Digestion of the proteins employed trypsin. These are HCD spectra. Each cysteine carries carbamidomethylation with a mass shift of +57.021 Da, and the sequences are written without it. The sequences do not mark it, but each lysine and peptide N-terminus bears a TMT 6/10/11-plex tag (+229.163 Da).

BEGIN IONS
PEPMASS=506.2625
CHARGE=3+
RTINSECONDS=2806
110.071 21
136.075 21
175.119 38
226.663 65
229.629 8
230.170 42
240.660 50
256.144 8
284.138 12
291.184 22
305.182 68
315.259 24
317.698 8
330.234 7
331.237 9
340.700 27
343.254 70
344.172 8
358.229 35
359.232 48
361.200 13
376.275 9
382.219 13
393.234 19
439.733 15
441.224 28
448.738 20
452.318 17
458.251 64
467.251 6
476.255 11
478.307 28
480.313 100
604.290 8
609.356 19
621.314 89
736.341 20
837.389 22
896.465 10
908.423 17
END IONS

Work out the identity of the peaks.
175.119 = y1 | 361.200 = y2 | 458.251 = y3 | 229.629 = y3²⁺ | 621.314 = y4 | 736.341 = y5 | 837.389 = y6 | 908.423 = y7 | 343.254 = b1 | 480.313 = b2 | 240.660 = b2²⁺ | 609.356 = b3 | 305.182 = b3²⁺ | 340.700 = b4²⁺ | 896.465 = b6 | 448.738 = b6²⁺ | 344.172 = y2-NH3 | 441.224 = y3-NH3 | 604.290 = y4-NH3 | 382.219 = b5-H2O²⁺ | 439.733 = b6-H2O²⁺ | 315.259 = a1 | 452.318 = a2 | 256.144 = int. PW-CO | 284.138 = int. PW | 110.071 = H immonium | 136.075 = Y immonium | 230.170 = cleaved tag

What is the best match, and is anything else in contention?
LHEATDYPWR
Assignment confidence: 99%